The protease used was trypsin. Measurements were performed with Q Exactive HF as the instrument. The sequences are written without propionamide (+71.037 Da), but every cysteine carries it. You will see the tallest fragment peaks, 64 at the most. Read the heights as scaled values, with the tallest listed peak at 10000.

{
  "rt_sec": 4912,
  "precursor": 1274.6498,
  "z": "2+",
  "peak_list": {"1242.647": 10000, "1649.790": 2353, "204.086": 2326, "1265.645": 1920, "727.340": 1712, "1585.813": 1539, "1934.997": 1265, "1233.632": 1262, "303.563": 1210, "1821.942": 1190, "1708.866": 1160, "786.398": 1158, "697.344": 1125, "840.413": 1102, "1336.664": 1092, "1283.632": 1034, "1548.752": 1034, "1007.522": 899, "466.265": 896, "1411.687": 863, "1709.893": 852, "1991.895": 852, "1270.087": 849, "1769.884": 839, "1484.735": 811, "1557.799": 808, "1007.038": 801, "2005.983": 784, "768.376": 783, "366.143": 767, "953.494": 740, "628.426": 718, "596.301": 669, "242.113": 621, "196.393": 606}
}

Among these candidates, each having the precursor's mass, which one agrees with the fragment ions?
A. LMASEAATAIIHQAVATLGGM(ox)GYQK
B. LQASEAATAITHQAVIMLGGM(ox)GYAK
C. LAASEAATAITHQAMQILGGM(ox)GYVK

(C)
b and y ions that find a matching peak: 0 for A, 1 for B and 15 for C.

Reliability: 99%
Ion assignments: {"y4": 466.265, "b7-H2O": 596.301, "b8-H2O": 697.344, "y7": 727.340, "b9-H2O": 768.376, "b9": 786.398, "y8": 840.413, "y9": 953.494, "b13": 1265.645, "y12": 1283.632, "b14": 1336.664, "y13": 1411.687, "y14": 1548.752, "y15": 1649.790, "b17": 1708.866, "b18": 1821.942, "y18": 1934.997, "y19": 2005.983}